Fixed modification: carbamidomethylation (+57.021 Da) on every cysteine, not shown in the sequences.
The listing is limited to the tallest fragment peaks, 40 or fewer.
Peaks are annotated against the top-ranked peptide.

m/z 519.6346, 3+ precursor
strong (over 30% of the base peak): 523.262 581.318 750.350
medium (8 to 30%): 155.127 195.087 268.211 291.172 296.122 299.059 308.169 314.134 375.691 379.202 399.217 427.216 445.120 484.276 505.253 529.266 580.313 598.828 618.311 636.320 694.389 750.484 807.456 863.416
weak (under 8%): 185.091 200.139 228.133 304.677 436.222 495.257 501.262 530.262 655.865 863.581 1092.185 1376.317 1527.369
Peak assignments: 155.13 -> y1 | 268.21 -> y2 | 484.28 -> y4 | 581.32 -> y5 | 291.17 -> y5++ | 694.39 -> y6 | 195.09 -> b2 | 308.17 -> b3 | 379.20 -> b4 | 436.22 -> b5 | 523.26 -> b6 | 375.69 -> b8++ | 505.25 -> b6-H2O | 618.31 -> b7-H2O | 636.32 -> b13-H2O++ | 495.26 -> a6 | 185.09 -> internal-PS | 200.14 -> internal-IN-CO | 228.13 -> internal-IN | 296.12 -> internal-PSE-H2O | 314.13 -> internal-PSE | 427.22 -> internal-LPSE
First choice: GHIAGSINLLPSEIK(+8) (very strong)
Mods: a heavy SILAC label on K15; Chemical formula: C63[13C]6H117N17[15N]2O21; Cleavages seen: 11 of 14; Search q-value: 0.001; Source protein: Uncharacterized protein YibN (yibN, P0AG29); Position in protein: 68-82; Neutral mass: 1555.882 Da; Order taken from the database: G1-H2, I7-N8, S12-E13

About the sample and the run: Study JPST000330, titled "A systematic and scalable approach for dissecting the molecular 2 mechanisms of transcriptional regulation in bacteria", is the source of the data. The analysed material came from Escherichia coli. Enzymatic digestion was performed using trypsin. The fragmentation method was HCD, and the measurements were made on LTQ Orbitrap Elite.